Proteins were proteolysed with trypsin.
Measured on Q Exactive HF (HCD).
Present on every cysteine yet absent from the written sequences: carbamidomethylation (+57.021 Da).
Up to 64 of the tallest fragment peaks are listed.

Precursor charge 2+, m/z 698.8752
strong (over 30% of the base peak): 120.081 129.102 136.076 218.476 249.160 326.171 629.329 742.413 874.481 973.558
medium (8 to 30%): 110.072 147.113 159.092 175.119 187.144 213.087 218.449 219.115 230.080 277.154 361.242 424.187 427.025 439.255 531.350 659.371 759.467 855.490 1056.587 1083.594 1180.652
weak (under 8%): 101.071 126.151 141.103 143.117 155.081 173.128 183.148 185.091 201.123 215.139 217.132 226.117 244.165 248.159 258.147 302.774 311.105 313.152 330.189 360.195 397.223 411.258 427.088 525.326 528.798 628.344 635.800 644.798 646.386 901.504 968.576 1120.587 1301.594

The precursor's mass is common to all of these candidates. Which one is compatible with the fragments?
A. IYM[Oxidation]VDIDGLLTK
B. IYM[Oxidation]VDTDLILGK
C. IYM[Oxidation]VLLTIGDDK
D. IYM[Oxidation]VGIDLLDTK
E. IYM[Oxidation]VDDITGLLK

Option A.

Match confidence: firm
What each peak is: y1-H2O 129.102 | immonium Y 136.076 | y1 147.113 | y2 248.159 | a2 249.160 | b2 277.154 | y3 361.242 | b3 424.187 | y5 531.350 | y6 646.386 | y7 759.467 | y8 874.481 | y9 973.558 | y10-CH4SO 1056.587 | y10 1120.587
Likely also present: TLPDLILPVEER (2+), giving y1 175.119 | b2 215.139 | y5 629.329 | y6 742.413 | y7 855.490 | y8 968.576 | y10 1180.652